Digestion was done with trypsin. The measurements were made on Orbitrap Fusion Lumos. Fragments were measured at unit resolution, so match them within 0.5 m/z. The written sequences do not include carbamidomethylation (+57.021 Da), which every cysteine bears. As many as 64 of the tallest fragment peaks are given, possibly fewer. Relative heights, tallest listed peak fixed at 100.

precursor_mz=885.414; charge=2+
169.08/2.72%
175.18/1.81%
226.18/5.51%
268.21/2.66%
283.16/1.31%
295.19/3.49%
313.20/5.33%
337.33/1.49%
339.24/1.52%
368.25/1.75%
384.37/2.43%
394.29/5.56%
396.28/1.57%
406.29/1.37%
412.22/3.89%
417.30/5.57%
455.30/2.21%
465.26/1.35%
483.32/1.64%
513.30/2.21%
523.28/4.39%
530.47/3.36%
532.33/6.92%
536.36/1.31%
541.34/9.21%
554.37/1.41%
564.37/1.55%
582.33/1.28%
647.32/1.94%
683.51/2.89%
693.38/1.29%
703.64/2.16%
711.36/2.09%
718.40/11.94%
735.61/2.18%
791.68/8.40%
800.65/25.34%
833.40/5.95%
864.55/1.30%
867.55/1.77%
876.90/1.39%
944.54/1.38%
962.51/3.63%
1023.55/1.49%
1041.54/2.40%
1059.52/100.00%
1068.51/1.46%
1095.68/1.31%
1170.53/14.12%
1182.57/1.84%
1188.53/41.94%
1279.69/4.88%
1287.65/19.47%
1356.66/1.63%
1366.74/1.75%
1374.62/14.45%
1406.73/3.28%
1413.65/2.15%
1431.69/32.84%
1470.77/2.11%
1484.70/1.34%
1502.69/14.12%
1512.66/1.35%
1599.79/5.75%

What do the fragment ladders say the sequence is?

With a charge of 2+, the precursor at m/z 885.414 amounts to 1768.813 Da as a neutral molecule.

Starting from water plus a proton (19.018), the y series reads from the C-terminus:
y1 175.18: +156.16 = R
y3 417.30: +242.12 = a gap consistent with E + L/I, or K/Q + N
y4 532.33: +115.03 = D
y5 647.32: +114.99 = D
y6 718.40: +71.08 = A
y7 833.40: +115.00 = D
y8 962.51: +129.11 = E
y9 1059.52: +97.01 = P
y10 1188.53: +129.01 = E
y11 1287.65: +99.12 = V
y12 1374.62: +86.97 = S
y13 1431.69: +57.07 = G
y14 1502.69: +71.00 = A
y15 1599.79: +97.10 = P
Beyond the last y ion, up to the whole peptide (MH+): 170.03 = a gap consistent with A + V, or G + L/I

b series, reading in from the N-terminus, initial value a proton (1.007):
b ion 268.21: +267.20 = an unresolved gap
b ion 339.24: +71.03 = A
b ion 396.28: +57.04 = G
b ion 483.32: +87.04 = S
b ion 582.33: +99.01 = V
b ion 711.36: +129.03 = E

The steps fix <170.03>PAGSVEPEDADD<242.12>R, where a mass stands for residues that they leave open.

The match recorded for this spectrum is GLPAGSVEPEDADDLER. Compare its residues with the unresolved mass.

170.03: GL, 170.106 by calculation
242.12: LE, 242.127 by calculation
The whole peptide comes to 1768.812 Da, against 1768.813 measured.

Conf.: 99%
Annotated peaks: y1 = 175.18, b3 = 268.21, b4 = 339.24, b5 = 396.28, y3 = 417.30, a6 = 455.30, b6-H2O = 465.26, b6 = 483.32, y9^2 = 530.47, y4 = 532.33, b7-H2O = 564.37, b7 = 582.33, y5 = 647.32, a8 = 683.51, b8-H2O = 693.38, b8 = 711.36, y6 = 718.40, y15-H2O^2 = 791.68, y15^2 = 800.65, y7 = 833.40, y8 = 962.51, y9-H2O = 1041.54, y9 = 1059.52, y10-H2O = 1170.53, y10 = 1188.53, y11 = 1287.65, y12-H2O = 1356.66, y12 = 1374.62, y13-H2O = 1413.65, y13 = 1431.69, y14-H2O = 1484.70, y14 = 1502.69, y15 = 1599.79